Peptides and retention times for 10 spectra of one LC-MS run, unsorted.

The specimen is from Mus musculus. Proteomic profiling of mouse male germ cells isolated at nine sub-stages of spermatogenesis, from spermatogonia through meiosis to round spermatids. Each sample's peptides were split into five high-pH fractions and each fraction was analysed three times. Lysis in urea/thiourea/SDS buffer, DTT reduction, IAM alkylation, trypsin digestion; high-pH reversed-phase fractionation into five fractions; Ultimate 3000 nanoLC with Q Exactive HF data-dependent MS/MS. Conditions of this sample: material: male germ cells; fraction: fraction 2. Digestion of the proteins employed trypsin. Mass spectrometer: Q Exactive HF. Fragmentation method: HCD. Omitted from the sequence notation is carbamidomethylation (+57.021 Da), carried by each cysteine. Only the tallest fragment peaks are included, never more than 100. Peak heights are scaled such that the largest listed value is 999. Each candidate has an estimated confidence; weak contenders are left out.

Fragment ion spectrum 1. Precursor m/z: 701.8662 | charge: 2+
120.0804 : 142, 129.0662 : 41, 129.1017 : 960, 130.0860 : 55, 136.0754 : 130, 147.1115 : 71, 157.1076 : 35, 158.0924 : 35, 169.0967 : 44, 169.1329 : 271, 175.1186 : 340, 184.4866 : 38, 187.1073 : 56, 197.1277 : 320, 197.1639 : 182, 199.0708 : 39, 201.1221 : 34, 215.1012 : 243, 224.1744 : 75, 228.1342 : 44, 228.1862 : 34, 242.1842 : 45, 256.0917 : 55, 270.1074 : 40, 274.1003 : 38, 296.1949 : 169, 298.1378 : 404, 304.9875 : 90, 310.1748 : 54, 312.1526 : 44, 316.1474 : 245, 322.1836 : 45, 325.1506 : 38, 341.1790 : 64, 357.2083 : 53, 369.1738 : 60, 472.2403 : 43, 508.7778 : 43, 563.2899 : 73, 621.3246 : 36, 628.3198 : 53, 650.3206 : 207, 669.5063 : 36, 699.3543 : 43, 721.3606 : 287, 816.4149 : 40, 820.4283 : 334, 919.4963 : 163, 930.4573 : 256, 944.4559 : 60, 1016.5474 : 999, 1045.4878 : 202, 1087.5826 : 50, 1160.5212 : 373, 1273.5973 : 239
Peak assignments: imm. Y 136.0754; y1-H2O 157.1076; y1-NH3 158.0924; int(AP) 169.0967; int(PV-CO) 169.1329; y1 175.1186; a2 187.1073; int(PV) 197.1277; b2 215.1012; int(PVV) 296.1949; b3-H2O 298.1378; b3 316.1474; b4-H2O 369.1738; y9^2 508.7778; y4 563.2899; y5 650.3206; y6 721.3606; y7 820.4283; y8 919.4963; y9 1016.5474; y10 1087.5826
Candidates, best first:
  VDTAPVVASPYQR	very high, 99%
Eluted at 39.1 min

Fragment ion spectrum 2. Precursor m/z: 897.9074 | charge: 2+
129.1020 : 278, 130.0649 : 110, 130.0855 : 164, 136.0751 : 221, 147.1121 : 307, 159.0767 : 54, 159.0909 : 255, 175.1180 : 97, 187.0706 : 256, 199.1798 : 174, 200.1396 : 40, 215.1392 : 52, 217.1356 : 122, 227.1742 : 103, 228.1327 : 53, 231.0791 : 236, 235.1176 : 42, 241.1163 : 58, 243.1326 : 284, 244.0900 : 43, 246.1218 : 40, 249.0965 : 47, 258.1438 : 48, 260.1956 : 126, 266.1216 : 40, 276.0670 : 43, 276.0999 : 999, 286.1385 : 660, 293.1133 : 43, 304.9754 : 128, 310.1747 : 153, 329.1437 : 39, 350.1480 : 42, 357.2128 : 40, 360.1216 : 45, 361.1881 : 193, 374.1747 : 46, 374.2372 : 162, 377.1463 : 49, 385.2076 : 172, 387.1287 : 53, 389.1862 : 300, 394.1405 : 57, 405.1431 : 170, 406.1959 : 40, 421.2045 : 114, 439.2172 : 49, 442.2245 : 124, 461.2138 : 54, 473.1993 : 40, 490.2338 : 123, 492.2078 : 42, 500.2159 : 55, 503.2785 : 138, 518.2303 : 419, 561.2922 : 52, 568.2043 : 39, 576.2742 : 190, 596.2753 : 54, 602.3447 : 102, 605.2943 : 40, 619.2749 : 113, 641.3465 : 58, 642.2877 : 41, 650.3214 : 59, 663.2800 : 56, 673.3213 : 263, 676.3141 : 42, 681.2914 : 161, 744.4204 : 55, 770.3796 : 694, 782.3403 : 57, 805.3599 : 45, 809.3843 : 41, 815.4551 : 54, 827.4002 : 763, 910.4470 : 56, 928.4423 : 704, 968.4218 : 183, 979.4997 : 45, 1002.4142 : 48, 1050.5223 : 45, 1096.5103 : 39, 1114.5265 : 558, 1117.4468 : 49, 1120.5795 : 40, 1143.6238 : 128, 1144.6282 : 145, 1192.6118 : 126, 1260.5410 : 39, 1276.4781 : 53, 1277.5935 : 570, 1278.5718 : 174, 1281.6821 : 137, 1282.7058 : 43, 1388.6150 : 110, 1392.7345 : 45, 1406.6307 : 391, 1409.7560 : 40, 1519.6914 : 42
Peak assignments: y1-H2O 129.1020; y1-NH3 130.0855; imm. Y 136.0751; y1 147.1121; int(TG) 159.0767; imm. W 159.0909; int(IE-CO) 215.1392; int(PH) 235.1176; int(IE) 243.1326; b3 276.0999; int(EY) 293.1133; y2 310.1747; int(YW) 350.1480; a4 361.1881; int(MIE) 374.1747; b4 389.1862; int(IEY) 406.1959; y3-H2O 421.2045; y3 439.2172; int(PPHE) 461.2138; a5 490.2338; b5-H2O 500.2159; b5 518.2303; y4 576.2742; b6-H2O 663.2800; y5 673.3213; b6 681.2914; y6 770.3796; y7-H2O 809.3843; y7 827.4002; y8 928.4423; b8 968.4218; y9-H2O 1096.5103; y9 1114.5265; y10 1277.5935; y11-H2O 1388.6150; y11 1406.6307
Candidates, best first:
  SGMIEYWTGPPHEYK	very high, 99%
Likely co-fragmented peptide: DAVVQHSQLAAAVENLK, 2+, precursor 896.98. Ions: b2 187.0706; y2 260.1956; b3 286.1385; y3 374.2372; b4 385.2076; y4 503.2785; y5 602.3447; b6 650.3214; y7 744.4204; y8 815.4551; y11 1143.6238
Eluted at 60.9 min

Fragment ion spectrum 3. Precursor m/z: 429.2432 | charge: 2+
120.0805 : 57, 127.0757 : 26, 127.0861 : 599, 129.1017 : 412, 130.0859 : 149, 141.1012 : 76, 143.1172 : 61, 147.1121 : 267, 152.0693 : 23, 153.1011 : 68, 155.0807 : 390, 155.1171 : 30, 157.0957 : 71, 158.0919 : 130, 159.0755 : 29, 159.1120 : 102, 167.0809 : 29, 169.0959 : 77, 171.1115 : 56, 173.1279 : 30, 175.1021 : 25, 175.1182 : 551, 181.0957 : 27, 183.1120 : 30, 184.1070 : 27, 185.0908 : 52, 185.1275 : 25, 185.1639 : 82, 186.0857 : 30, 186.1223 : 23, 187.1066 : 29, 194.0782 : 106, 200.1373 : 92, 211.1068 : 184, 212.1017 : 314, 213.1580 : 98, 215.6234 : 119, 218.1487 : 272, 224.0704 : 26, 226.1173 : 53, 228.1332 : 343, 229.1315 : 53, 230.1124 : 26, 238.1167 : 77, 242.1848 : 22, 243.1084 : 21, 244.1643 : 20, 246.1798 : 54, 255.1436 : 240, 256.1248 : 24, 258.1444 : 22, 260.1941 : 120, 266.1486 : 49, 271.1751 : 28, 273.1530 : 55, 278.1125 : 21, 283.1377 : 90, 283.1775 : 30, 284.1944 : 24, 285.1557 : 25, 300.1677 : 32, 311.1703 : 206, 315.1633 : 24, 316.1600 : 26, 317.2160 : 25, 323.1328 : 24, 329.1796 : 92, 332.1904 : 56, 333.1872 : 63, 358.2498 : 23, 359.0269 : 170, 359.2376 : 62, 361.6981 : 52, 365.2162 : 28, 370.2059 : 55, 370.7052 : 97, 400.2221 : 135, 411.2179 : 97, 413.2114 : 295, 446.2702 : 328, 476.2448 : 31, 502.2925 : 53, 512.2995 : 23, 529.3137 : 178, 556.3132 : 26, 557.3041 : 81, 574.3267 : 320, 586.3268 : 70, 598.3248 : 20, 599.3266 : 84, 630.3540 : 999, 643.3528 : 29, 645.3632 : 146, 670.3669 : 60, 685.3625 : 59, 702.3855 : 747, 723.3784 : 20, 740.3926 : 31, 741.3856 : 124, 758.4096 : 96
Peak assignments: y1-NH3 158.0919; y1 175.1182; a2 200.1373; b2-NH3 211.1068; y4^2 215.6234; b2 228.1332; y2-NH3 229.1315; b3-H2O 311.1703; y3-NH3 316.1600; b3 329.1796; y3 333.1872; y7-H2O^2 370.7052; b4-NH3 411.2179; y4-NH3 413.2114; y5 529.3137; y6 630.3540; y7-H2O 740.3926; y7-NH3 741.3856; y7 758.4096
Candidates, best first:
  VQTVPSAR	very high, 99%
Eluted at 17.2 min

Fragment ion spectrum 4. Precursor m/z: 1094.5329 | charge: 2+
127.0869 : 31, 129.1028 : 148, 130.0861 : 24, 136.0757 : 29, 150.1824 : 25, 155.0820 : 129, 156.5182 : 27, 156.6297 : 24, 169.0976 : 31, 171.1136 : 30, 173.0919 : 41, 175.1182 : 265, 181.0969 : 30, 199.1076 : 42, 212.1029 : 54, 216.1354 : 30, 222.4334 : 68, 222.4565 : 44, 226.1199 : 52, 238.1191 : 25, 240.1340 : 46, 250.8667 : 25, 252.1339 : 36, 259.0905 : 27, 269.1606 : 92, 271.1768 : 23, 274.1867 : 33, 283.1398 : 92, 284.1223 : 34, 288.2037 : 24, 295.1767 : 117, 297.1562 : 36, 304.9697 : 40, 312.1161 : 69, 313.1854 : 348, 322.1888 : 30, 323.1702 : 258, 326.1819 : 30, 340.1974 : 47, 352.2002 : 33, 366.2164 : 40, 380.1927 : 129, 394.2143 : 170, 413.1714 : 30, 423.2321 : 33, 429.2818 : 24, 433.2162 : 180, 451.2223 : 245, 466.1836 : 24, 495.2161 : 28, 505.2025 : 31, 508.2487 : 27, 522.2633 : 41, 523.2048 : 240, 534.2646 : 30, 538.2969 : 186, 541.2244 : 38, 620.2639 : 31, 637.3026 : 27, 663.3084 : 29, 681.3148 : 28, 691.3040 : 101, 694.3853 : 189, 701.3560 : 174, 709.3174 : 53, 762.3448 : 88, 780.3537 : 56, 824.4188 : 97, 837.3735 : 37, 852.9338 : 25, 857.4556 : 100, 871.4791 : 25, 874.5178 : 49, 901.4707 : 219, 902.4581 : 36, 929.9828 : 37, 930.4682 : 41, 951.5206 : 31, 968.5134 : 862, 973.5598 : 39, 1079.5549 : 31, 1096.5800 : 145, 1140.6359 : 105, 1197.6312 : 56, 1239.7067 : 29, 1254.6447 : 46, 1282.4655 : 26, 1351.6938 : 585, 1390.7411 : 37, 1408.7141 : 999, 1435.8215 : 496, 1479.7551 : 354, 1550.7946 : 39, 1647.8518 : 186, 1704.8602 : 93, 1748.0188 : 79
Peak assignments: int(GP-CO) 127.0869; imm. Y 136.0757; int(GP) 155.0820; int(PA) 169.0976; int(GL) 171.1136; y1 175.1182; int(GPG) 212.1029; int(QP) 226.1199; int(PAA) 240.1340; int(PGP) 252.1339; b2 259.0905; y2-NH3 271.1768; int(QPG) 283.1398; y2 288.2037; int(GPAA) 297.1562; b3-H2O 312.1161; int(PGPA) 323.1702; b6-H2O 523.2048; y4 538.2969; b6 541.2244; b7-H2O 620.2639; a8 681.3148; b8-H2O 691.3040; y5 701.3560; b8 709.3174; b9-H2O 762.3448; b9 780.3537; y16^2 824.4188; b10 837.3735; y17^2 852.9338; y7 871.4791; y18^2 901.4707; y19^2 929.9828; y8 968.5134; y9-NH3 1079.5549; y9 1096.5800; y10 1197.6312; y11 1254.6447; y12 1351.6938; y13 1408.7141; y14 1479.7551; y15 1550.7946; y16 1647.8518; y17 1704.8602
Candidates, best first:
  EEAGPGPAAGPGTQPGLYSYIR	very high, 99%
Eluted at 63.4 min

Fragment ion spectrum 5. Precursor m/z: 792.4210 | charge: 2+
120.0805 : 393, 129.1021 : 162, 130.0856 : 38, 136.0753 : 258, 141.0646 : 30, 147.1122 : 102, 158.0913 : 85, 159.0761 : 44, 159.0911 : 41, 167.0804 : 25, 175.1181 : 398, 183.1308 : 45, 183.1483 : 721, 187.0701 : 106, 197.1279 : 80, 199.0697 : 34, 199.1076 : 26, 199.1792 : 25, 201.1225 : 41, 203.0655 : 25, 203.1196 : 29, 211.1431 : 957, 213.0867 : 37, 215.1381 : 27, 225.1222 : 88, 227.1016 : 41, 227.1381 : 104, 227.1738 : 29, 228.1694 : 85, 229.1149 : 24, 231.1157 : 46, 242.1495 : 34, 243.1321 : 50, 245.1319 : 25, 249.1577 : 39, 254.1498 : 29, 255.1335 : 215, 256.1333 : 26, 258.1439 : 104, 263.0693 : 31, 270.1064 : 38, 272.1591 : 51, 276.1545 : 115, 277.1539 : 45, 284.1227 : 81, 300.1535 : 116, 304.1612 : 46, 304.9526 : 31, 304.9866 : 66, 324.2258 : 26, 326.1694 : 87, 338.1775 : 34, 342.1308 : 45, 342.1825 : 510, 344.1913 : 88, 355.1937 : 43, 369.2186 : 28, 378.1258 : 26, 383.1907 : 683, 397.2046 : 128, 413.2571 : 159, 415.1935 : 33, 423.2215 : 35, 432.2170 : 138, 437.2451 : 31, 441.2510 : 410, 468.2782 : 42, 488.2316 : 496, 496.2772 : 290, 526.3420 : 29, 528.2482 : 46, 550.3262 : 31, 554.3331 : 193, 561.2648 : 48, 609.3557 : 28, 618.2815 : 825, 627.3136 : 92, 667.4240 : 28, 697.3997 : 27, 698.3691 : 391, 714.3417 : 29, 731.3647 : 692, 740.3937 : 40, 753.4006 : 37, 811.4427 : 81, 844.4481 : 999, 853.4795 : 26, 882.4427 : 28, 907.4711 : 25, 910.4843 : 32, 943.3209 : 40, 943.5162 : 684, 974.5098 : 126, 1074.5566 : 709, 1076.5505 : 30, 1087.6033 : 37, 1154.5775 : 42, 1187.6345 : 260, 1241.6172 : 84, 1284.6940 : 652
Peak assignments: y1-NH3 158.0913; a2 159.0761; y1 175.1181; int(IP-CO) 183.1483; b2 187.0701; int(II-CO) 199.1792; int(DI-CO) 201.1225; int(MV-CO) 203.1196; int(IP) 211.1431; int(II) 227.1738; int(DI) 229.1149; int(MV) 231.1157; int(LM) 245.1319; a3 272.1591; b3 300.1535; y2 304.1612; int(IPL) 324.2258; int(DIP) 326.1694; int(PLM) 342.1825; b4 397.2046; y3-NH3 415.1935; y3 432.2170; int(PLMV) 441.2510; int(PLMVI) 554.3331; y4 561.2648; y5 618.2815; y6-NH3 714.3417; y6 731.3647; b7 740.3937; y7 844.4481; b8 853.4795; y8 943.5162; y9 1074.5566; y10 1187.6345; y11 1284.6940
Candidates, best first:
  ADIPLMVIIGEQER	very high, 99%
Eluted at 81.8 min

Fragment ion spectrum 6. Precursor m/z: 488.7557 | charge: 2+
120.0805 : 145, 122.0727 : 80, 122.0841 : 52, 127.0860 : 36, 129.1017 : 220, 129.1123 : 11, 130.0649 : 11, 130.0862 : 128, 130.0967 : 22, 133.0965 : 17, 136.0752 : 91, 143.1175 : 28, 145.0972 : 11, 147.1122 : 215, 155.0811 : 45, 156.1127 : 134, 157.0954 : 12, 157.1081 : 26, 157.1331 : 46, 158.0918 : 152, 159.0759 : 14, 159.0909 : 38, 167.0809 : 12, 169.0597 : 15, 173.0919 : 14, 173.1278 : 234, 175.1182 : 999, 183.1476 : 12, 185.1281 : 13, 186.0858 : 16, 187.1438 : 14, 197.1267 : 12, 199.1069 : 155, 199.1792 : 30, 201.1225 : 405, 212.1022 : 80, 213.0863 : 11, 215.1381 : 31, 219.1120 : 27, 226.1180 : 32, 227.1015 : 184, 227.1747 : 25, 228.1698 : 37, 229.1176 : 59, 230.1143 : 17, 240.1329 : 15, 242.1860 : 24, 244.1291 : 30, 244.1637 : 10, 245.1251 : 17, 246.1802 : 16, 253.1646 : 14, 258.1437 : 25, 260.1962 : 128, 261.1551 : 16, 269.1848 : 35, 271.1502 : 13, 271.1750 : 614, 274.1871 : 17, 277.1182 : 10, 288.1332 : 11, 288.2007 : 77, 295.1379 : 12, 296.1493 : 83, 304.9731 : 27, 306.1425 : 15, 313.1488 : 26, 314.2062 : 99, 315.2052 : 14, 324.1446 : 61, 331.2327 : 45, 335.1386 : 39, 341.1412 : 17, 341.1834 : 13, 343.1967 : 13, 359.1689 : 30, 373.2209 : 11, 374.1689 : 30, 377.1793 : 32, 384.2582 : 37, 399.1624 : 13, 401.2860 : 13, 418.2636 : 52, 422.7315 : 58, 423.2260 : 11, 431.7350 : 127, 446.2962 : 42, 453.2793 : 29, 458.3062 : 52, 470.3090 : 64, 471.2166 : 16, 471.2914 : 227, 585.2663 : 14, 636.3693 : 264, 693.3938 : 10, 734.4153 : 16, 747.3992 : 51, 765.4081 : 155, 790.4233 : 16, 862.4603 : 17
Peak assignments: imm. F 120.0805; y1-H2O 129.1017; y1-NH3 130.0862; y1 147.1122; b3 212.1022; int(ASA) 230.1143; y2-H2O 242.1860; y2 260.1962; int(FAS-H2O) 288.1332; int(FAS) 306.1425; a4 313.1488; y3-NH3 314.2062; y3 331.2327; b4 341.1412; int(ASAL) 343.1967; int(PEF) 374.1689; int(FASA) 377.1793; y4 418.2636; y8-H2O^2 422.7315; y8-NH3^2 423.2260; y8^2 431.7350; y5-H2O 471.2914; y6 636.3693; y7-H2O 747.3992; y7 765.4081; y8 862.4603
Candidates, best first:
  GGPEFASALK	very high, 99%
Eluted at 43.1 min

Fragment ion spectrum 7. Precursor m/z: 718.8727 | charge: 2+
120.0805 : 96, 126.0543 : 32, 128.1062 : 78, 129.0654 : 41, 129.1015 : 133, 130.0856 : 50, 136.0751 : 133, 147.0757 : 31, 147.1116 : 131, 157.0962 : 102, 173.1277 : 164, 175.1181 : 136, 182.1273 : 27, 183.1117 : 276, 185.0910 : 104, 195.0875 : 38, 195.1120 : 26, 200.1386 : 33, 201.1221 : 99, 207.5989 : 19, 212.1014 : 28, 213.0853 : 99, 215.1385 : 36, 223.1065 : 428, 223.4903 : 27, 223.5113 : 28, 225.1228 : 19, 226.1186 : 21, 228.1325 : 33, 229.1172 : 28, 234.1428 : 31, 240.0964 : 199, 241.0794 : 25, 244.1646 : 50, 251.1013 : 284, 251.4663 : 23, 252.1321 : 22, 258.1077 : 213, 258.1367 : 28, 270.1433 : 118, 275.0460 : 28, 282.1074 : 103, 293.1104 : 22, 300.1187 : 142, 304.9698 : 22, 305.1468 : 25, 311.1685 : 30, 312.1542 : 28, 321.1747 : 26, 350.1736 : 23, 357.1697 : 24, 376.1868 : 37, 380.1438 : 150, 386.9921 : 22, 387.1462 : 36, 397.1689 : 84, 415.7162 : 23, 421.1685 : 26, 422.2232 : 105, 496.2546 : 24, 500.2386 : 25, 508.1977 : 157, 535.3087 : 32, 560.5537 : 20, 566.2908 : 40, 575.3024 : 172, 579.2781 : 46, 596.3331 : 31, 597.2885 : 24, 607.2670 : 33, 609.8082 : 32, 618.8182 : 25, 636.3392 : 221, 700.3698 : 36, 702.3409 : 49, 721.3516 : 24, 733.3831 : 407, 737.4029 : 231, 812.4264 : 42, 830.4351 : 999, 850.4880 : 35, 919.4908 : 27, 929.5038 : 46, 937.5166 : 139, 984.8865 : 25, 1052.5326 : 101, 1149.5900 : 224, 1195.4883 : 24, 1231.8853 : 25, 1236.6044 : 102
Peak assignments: y1-H2O 129.1015; y1-NH3 130.0856; y1 147.1116; a2 173.1277; b2-H2O 183.1117; b2 201.1221; y2 234.1428; b3-H2O 270.1433; int(SPD-H2O) 282.1074; int(SPD) 300.1187; y3 321.1747; y4 422.2232; b5 500.2386; y5 535.3087; y11-H2O^2 566.2908; y11^2 575.3024; y12-H2O^2 609.8082; y12^2 618.8182; y7 737.4029; y8 850.4880; y9 937.5166; y10 1052.5326; y11 1149.5900
Candidates, best first:
  VTSPDSLTTITSSK	very high, 99%
Likely co-fragmented peptide: SYEQVPPPGFTSK, 2+, precursor 718.85. Ions: b2 251.1013; b3 380.1438; b5 607.2670; y7 733.3831; y8 830.4351; y9 929.5038
Eluted at 43.8 min

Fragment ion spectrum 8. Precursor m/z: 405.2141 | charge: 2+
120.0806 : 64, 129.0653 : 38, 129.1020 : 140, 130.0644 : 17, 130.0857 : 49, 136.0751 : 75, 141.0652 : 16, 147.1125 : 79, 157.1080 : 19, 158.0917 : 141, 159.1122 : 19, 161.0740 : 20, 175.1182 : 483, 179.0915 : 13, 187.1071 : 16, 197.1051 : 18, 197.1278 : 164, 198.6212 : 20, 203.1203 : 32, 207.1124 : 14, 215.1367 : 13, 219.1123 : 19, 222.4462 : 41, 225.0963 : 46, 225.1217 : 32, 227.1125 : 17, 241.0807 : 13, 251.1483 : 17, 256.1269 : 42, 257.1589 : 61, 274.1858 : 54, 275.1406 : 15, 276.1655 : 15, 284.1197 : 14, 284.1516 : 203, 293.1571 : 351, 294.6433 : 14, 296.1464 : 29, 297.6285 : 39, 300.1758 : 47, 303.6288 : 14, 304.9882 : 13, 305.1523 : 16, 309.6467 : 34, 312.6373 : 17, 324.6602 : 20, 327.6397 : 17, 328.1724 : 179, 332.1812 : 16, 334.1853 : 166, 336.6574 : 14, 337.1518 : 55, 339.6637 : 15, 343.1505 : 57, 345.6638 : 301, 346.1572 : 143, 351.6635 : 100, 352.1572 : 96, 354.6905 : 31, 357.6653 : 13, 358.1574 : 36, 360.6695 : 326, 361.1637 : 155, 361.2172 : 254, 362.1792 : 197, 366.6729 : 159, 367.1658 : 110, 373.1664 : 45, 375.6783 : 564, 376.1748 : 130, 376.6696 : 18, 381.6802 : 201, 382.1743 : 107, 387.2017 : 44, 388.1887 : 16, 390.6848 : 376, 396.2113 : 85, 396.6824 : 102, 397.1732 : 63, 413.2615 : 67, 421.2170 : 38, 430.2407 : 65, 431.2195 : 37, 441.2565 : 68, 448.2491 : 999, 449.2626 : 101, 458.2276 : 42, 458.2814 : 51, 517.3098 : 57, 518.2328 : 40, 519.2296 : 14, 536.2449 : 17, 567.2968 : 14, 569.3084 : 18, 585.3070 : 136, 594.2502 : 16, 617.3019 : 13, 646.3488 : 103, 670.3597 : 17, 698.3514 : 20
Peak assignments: y1-H2O 157.1080; y1-NH3 158.0917; int(SV-CO) 159.1122; y1 175.1182; int(SV) 187.1071; a2 197.1278; b2-H2O 207.1124; int(HS) 225.0963; b2 225.1217; int(LH) 251.1483; y2-NH3 257.1589; y2 274.1858; y5-H2O^2 284.1516; y5^2 293.1571; b6-NH3^2 309.6467; a3 334.1853; y3 361.2172; b3 362.1792; p-H2O^2 396.2113; y4-H2O 430.2407; y4-NH3 431.2195; y4 448.2491; b5-H2O 518.2328; b5 536.2449; y5-H2O 567.2968; y5 585.3070; b6-H2O 617.3019
Candidates, best first:
  [-17.0265]-QLHSSVR	very high, 99%
Eluted at 19.2 min

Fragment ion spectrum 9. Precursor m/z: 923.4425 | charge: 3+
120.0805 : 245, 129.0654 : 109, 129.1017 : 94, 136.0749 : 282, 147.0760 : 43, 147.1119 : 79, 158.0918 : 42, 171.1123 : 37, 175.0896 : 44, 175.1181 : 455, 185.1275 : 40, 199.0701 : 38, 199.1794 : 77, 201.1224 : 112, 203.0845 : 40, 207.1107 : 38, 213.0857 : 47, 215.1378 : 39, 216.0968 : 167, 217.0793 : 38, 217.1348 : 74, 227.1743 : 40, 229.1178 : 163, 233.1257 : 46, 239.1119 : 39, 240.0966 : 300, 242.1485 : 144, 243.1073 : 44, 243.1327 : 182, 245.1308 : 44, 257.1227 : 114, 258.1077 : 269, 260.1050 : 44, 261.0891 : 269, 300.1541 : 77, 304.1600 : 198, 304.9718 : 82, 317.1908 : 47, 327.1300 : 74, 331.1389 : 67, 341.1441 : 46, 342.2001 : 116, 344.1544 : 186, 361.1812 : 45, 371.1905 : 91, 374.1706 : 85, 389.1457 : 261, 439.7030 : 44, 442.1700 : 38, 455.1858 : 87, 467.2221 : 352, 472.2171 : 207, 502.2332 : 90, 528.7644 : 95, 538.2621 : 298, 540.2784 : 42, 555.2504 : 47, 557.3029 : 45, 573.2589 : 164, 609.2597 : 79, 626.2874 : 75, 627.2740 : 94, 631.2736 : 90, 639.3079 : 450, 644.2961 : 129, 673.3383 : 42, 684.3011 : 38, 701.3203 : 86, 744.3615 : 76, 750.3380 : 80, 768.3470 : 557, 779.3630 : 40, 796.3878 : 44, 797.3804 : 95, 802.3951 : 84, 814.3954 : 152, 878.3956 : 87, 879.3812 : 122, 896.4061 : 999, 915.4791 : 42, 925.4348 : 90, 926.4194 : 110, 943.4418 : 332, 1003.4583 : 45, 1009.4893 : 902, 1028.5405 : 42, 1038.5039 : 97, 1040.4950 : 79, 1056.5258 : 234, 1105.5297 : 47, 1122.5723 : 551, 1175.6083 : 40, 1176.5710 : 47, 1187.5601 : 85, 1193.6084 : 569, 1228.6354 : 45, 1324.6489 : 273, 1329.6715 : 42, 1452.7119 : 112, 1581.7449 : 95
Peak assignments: int(AG) 129.0654; imm. Y 136.0749; y1-NH3 158.0918; int(GL) 171.1123; int(MA-CO) 175.0896; y1 175.1181; int(AL) 185.1275; b2-NH3 199.0701; int(LL-CO) 199.1794; int(MA) 203.0845; int(LE-CO) 215.1378; b2 216.0968; int(IM-CO) 217.1348; int(LL) 227.1743; int(EQ-H2O) 240.0966; int(LQ) 242.1485; int(NQ) 243.1073; int(LE) 243.1327; int(IM) 245.1308; int(QQ) 257.1227; int(EQ) 258.1077; int(QM) 260.1050; int(ME) 261.0891; int(GLE) 300.1541; y2 304.1600; b3-NH3 327.1300; int(QMA) 331.1389; b3 344.1544; int(LQE) 371.1905; int(EIM) 374.1706; int(MEQ) 389.1457; y7-H2O^2 439.7030; b4-NH3 455.1858; y3 467.2221; b4 472.2171; int(IMEQ) 502.2332; y4 538.2621; b5-H2O 555.2504; b5 573.2589; b6-H2O 626.2874; b6-NH3 627.2740; y5 639.3079; b6 644.2961; b7 701.3203; y6-H2O 750.3380; y6 768.3470; b8-H2O 796.3878; b8-NH3 797.3804; b8 814.3954; y7-H2O 878.3956; y7-NH3 879.3812; y7 896.4061; b9-H2O 925.4348; b9-NH3 926.4194; b9 943.4418; y8 1009.4893; b10 1056.5258; y9 1122.5723; y10-H2O 1175.6083; b11 1187.5601; y10 1193.6084; y11 1324.6489; y12 1452.7119; y13 1581.7449
Candidates, best first:
  TNQQTAGLEIMEQMALLQETAYER	very high, 99%
Eluted at 84.7 min

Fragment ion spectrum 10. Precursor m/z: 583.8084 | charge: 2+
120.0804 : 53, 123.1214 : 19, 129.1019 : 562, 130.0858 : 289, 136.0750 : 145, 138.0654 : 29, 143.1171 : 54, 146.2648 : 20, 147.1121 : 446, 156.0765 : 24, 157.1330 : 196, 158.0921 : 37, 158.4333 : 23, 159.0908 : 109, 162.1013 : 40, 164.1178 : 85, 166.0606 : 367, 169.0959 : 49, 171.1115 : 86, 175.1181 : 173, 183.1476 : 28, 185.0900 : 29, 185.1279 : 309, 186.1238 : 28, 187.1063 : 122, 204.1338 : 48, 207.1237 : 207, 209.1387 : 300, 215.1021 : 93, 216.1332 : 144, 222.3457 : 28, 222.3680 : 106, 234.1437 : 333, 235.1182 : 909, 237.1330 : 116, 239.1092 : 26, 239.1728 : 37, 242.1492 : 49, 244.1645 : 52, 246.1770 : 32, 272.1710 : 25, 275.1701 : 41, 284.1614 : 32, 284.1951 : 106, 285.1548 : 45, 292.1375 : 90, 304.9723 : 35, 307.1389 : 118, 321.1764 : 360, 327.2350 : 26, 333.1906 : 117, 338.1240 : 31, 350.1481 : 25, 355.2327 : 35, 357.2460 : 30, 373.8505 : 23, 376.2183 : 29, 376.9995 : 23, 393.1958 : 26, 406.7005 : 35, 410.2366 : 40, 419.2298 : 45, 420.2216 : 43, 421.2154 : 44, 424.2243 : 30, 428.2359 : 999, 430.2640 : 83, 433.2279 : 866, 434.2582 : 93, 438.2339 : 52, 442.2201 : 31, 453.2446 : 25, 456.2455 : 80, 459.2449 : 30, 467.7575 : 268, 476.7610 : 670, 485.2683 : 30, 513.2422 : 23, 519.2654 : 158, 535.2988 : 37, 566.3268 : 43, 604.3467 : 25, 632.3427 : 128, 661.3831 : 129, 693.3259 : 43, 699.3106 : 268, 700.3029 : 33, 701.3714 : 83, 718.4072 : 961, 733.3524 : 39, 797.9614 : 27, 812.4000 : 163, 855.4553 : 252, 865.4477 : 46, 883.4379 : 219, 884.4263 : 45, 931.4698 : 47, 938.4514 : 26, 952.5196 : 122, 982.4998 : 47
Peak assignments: y1-H2O 129.1019; y1-NH3 130.0858; int(GL-CO) 143.1171; y1 147.1121; int(GL) 171.1115; a2 187.1063; int(PH-CO) 207.1237; b2 215.1021; y2-H2O 216.1332; y2 234.1437; int(PH) 235.1182; a3 284.1614; int(GLL) 284.1951; int(GGGL) 285.1548; int(PHG) 292.1375; y3 321.1764; y9-H2O^2 419.2298; y9^2 428.2359; y4 434.2582; y10-H2O^2 467.7575; y10^2 476.7610; int(PHGGGL) 519.2654; y7 661.3831; y8-NH3 701.3714; y8 718.4072; b8 733.3524; y9 855.4553; y10 952.5196
Candidates, best first:
  VDPHGGGLLSSK	very high, 99%
Eluted at 27.0 min